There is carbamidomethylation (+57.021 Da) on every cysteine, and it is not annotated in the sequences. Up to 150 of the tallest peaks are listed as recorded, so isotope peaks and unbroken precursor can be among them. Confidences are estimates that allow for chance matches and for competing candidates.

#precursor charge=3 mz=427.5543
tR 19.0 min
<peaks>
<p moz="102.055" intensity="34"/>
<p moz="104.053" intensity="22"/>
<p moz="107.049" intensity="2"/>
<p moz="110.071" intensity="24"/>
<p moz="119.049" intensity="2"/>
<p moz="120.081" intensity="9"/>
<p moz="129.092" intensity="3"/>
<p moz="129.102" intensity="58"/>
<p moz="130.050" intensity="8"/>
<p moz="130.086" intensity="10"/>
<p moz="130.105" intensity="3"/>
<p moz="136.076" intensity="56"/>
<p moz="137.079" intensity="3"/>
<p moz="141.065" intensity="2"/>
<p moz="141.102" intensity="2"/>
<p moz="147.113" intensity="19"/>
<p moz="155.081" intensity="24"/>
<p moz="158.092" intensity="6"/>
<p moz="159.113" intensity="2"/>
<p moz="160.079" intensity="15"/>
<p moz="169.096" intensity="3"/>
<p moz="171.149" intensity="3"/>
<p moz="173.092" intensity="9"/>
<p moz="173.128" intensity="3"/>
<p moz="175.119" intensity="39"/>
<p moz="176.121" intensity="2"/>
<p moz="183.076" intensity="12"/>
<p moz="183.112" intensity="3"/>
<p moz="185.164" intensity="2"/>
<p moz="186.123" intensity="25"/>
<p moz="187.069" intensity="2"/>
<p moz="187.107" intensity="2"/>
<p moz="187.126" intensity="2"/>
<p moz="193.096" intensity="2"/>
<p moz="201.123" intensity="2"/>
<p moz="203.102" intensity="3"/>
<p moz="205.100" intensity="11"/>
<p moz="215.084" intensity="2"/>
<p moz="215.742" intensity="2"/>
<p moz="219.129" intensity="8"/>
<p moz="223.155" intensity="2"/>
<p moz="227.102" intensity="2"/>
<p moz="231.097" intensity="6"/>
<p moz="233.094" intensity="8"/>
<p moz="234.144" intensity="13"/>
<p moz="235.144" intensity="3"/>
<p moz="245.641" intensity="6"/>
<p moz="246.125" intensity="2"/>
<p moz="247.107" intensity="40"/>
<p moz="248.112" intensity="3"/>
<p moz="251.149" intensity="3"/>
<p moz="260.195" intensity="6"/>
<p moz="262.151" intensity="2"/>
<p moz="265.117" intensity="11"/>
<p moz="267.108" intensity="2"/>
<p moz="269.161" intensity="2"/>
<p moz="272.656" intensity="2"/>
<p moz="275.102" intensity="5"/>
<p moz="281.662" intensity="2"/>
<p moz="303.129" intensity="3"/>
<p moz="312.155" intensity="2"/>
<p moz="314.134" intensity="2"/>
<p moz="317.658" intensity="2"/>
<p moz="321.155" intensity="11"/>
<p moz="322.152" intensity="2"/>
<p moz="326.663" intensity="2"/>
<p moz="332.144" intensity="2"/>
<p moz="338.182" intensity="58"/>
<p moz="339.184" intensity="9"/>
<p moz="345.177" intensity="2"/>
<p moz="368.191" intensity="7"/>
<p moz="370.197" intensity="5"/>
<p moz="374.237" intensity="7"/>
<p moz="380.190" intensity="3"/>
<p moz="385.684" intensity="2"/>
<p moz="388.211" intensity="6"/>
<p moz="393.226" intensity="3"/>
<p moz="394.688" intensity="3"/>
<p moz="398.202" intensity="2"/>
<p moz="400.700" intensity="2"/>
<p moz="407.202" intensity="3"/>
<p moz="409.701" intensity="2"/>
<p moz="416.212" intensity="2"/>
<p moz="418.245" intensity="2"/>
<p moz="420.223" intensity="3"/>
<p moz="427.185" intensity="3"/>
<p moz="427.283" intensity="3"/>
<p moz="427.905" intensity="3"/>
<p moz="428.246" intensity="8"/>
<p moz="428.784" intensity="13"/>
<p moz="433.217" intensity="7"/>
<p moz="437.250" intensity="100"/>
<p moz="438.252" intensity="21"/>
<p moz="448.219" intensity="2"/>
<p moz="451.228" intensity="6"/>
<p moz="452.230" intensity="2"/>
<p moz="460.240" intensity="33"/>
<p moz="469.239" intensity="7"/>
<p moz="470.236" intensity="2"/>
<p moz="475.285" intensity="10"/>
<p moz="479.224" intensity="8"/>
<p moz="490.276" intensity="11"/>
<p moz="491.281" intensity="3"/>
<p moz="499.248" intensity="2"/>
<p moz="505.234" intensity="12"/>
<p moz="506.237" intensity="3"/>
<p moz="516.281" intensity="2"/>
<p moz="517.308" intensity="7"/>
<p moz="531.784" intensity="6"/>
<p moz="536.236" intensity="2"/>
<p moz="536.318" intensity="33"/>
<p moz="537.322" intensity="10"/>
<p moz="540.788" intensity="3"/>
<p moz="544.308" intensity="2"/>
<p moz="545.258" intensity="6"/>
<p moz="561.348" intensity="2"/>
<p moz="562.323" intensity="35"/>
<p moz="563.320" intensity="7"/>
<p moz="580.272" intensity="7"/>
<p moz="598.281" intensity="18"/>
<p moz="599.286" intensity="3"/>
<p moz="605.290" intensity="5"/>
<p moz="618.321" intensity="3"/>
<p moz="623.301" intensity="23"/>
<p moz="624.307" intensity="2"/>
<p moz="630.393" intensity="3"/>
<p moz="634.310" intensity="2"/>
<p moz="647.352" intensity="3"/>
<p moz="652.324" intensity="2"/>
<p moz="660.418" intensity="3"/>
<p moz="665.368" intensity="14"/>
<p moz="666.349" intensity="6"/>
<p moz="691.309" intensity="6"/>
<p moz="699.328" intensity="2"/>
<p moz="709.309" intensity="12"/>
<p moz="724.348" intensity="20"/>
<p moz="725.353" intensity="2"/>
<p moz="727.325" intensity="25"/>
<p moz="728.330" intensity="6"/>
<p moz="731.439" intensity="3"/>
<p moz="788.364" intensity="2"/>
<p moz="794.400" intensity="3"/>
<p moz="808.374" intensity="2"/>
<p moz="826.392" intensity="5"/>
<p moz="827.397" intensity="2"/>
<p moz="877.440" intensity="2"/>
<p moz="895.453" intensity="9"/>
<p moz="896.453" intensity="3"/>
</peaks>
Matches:
* EAGKTEEVVYR, 0.99
Modified residues: none | Monoisotopic mass: 1279.6408 Da | Intensity explained: 44% | Protein: Triosephosphate isomerase (100114064, A0A7M7IUE0) | Species: Nasonia vitripennis
Interpreted peaks:
mz,ion
102.055,a1
136.076,imm(Y)
137.079,imm(Y) 13C
158.092,y1-NH3
173.092,a2
175.119,y1
176.121,y1 13C
183.076,b2-H2O
186.123,GK internal
187.126,GK internal 13C
203.102,TE-CO internal
219.129,y3 2+
231.097,TE internal
321.155,y2-NH3
338.182,y2
339.184,y2 13C
368.191,b4-H2O
416.212,GKTE internal
420.223,y3-NH3
437.250,y3
438.252,y3 13C
469.239,b5-H2O
531.784,y9-H2O 2+
536.318,y4
537.322,y4 13C
540.788,y9 2+
545.258,b10-NH3 2+
598.281,b6-H2O
599.286,b6-H2O 13C
647.352,y5-H2O
727.325,b7-H2O
728.330,b7-H2O 13C
794.400,y6
826.392,b8-H2O
827.397,b8-H2O 13C
877.440,y7-H2O
895.453,y7
896.453,y7 13C
Probable second peptide in the scan: HLHYTLVKDR [z=3] - b2 251.149, b3 388.211, y4 517.308, y5 630.393, b5 652.324, y6 731.439

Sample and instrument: Taxonomy: Nasonia vitripennis. Digestion of the proteins employed trypsin. These spectra were measured on Q Exactive HF.